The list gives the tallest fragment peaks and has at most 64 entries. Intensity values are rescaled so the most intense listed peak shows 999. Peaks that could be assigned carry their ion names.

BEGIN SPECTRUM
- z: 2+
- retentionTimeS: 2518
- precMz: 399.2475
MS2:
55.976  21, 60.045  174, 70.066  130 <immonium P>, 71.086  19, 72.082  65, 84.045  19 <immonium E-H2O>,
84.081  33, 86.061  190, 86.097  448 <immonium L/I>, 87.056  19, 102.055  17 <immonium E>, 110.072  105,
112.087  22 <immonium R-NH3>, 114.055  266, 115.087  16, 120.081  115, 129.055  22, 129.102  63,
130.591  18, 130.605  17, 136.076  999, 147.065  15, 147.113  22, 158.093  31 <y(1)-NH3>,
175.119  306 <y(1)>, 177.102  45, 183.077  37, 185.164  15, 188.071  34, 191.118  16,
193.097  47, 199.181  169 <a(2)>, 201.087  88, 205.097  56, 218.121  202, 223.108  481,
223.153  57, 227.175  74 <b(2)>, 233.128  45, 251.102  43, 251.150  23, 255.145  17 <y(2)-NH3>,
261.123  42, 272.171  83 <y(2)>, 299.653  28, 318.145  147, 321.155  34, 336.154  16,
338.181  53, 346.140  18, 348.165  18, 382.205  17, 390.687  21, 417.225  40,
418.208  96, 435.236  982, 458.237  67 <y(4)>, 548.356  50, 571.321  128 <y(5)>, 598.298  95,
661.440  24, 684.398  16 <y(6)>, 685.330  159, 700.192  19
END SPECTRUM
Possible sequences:
1) LLIGEPR - 0.98
Modifications: none; Formula: C36H64N10O10; Explained intensity: 23%; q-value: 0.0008; Order taken from the database: G4-E5

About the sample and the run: Species sampled: Homo sapiens. Conditions of this sample: strain: HEK293; material: cell lysate; extract: GFP-Trap affinity pull-down. The enzyme used for digestion was trypsin. Spectra from Q Exactive HF-X, fragmentation method HCD.